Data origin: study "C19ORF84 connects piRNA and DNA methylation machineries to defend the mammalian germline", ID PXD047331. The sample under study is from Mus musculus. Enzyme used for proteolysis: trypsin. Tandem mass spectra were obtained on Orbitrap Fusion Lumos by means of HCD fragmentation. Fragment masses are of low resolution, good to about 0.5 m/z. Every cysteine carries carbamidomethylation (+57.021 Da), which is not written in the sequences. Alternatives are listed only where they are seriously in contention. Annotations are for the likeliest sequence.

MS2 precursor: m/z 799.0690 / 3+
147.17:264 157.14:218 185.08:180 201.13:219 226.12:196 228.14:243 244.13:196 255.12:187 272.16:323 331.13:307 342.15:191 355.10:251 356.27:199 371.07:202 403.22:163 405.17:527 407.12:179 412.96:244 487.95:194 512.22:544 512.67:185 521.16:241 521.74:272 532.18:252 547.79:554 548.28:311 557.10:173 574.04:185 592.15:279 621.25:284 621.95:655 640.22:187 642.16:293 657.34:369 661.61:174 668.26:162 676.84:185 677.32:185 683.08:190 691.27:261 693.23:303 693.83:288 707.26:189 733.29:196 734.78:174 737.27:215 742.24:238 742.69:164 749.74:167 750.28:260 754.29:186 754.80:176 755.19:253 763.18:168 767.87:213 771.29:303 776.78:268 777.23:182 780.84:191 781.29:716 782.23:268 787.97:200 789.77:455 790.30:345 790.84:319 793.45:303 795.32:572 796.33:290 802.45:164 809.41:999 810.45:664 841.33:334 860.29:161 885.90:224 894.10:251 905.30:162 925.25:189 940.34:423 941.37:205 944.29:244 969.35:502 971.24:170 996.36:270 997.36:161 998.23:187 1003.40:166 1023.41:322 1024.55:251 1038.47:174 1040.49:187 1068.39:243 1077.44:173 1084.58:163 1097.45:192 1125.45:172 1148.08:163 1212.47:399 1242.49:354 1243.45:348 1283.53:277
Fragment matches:
y1 +K: 147.17
y3 +SP: 331.13
y8: 809.41
y8(2+): 405.17
y9 +C: 969.35
y10 +A: 1040.49
y12 +GD: 1212.47
y13 +A: 1283.53
y13(2+): 642.16
y22(2+): 1077.44
b2 +SP: 185.08
b4 +GL: 355.10
b8: 742.24
b9 +V: 841.33
b10 +V: 940.34
b13(2+) +TAA: 592.15
b14(2+) +G: 621.25
b24(2+): 1125.45
b12-H2O(2+): 547.79
y2 or y5(2+): 244.13
y8+i: 810.45
b10+i: 941.37
Match: SPGLSQATVVTAAGDACPPQGVSPK, probability 99%
Modified residues: only the fixed ones
Calculated mass: 2394.1849 Da
Order not fixed by the main ion series: S1-P2, S5-T8, T11-A12, P18-V22, S23-P24